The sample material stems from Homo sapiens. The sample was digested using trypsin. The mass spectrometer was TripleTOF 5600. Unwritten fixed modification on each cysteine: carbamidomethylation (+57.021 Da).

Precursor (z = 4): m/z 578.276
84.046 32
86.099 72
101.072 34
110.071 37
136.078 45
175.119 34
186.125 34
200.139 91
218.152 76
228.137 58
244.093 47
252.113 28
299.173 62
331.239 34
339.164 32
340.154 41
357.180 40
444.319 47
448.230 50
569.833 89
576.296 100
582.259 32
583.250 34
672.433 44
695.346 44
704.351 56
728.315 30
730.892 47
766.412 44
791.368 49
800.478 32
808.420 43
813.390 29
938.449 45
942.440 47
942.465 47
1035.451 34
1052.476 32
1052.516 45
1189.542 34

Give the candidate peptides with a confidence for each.
NLAMEATYINHNFSQQCLR (99%)

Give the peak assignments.
576.30 y4, 200.14 a2, 86.10 imm. L/I, 299.17 b3, 228.14 b2, 704.35 y5, 448.23 y3, 791.37 y6, 136.08 imm. Y, 938.45 y7, 110.07 imm. H, 1189.54 y9, 1035.45 y8-NH3, 175.12 y1, 101.07 imm. Q, 1052.48 y8

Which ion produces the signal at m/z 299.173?
It is b3 at m/z 299.173: the first 3 residues (NLA), charge 1+.

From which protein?
Eukaryotic translation initiation factor 3 subunit D (EIF3D, O15371), residues 311 to 329.

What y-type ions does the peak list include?
y1, y3, y4, y5, y6, y7, y8 and y9.

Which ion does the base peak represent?
The ion y4 accounts for m/z 576.296: the last 4 residues (QCLR), charge 1+.